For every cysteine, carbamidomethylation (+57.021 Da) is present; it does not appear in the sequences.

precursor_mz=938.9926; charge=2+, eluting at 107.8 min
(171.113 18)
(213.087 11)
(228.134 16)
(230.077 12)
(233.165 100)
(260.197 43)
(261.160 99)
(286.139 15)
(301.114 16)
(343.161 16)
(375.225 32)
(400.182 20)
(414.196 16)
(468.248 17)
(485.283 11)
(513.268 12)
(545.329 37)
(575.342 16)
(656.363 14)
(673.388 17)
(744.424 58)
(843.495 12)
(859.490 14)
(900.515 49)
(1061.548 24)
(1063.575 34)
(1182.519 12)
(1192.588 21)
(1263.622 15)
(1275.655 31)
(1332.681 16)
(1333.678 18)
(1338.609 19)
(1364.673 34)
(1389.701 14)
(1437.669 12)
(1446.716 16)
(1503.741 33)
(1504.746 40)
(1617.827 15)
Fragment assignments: 260.197 [y2 +LK], 375.225 [y3 +D], 545.329 [y5 +GL], 673.388 [y6 +Q], 744.424 [y7 +A], 843.495 [y8 +V], 900.515 [y9 +G], 1063.575 [y10 +Y], 1275.655 [y12 +PD], 1446.716 [y15 +GGG], 1503.741 [y16 +G], 261.160 [b2 +IF], 656.363 [y6-NH3], 233.165 [a2], 213.087 [int. PD], 228.134 [int. LGG], 414.196 [int. QGLD], 1504.746 [y16 iso1]
Proposed peptides:
1. IFLGGGGPDYGVAQGLDLK, 99%
Elemental formula: C86H133N21O26
Theoretical neutral mass: 1875.9731 Da
Bond coverage: 12 of 18
Measured neutral mass: 1875.971 Da
Looks chimeric with: VADNITAMSDGNLTVDLK, charge 2, m/z 938.96; its peaks: 171.113 [b2], 286.139 [b3], 400.182 [b4], 513.268 [b5], 575.342 [y5], 859.490 [y8], 1061.548 [y10], 1192.588 [y11], 1263.622 [y12], 1364.673 [y13]

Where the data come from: The study covers Alteromonas macleodii and Ruegeria pomeroyi DSS-3. Two copiotrophic marine bacteria, Ruegeria pomeroyi DSS-3 and Alteromonas macleodii MIT1002, were grown in batch culture on glucose, acetate, or both at equal carbon equivalents. Growth, uptake, respiration and gene and protein expression were followed through the growth cycle to understand determinants of bacterial growth and carbon use efficiency. Proteomes of biological triplicates were measured by label-free LC-MS/MS. Protease used: trypsin. Mass spectrometer used: Orbitrap Fusion.